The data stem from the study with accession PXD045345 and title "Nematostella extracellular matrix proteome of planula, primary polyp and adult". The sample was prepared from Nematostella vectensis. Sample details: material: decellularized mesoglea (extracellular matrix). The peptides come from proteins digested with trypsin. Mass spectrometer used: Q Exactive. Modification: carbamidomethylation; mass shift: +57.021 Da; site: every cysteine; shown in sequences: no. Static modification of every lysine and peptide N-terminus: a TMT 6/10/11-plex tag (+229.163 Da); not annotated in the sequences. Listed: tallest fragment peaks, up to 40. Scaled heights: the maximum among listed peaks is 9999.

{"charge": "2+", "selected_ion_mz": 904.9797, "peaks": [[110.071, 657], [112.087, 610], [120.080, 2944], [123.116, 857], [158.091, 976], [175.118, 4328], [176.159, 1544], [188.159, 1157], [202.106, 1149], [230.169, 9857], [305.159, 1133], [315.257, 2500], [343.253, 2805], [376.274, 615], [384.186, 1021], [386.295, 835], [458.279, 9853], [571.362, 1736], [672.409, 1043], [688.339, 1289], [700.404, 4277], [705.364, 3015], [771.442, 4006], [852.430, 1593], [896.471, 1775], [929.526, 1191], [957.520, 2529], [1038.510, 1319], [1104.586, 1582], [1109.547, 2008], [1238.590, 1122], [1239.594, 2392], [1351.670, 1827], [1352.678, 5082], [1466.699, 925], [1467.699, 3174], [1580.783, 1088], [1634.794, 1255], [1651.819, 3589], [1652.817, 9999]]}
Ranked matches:
1) LDLEAWFPASGAFR (prob. 0.99)
Molecular formula: C83[13C]4H126N19[15N]O22; Theoretical neutral mass: 1807.9460 Da; Cleavages seen: 8 of 13; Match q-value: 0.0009; Source protein: serine--tRNA ligase (NEMVEDRAFT_v1g239510, A7RN37); Protein positions: 374-387; Neutral mass: 1807.945 Da; Order not shown by the fragments: P8-F13
Annotation: 175.118 [y1], 705.364 [y7], 852.430 [y8], 1038.510 [y9], 1109.547 [y10], 1238.590 [y11], 1351.670 [y12], 1466.699 [y13], 343.253 [b1], 458.279 [b2], 571.362 [b3], 700.404 [b4], 771.442 [b5], 957.520 [b6], 1104.586 [b7], 158.091 [y1-NH3], 305.159 [y2-NH3], 688.339 [y7-NH3], 315.257 [a1], 672.409 [a4], 929.526 [a6], 384.186 [int PASGA], 112.087 [R-NH3 immonium], 120.080 [F immonium], 230.169 [cleaved tag]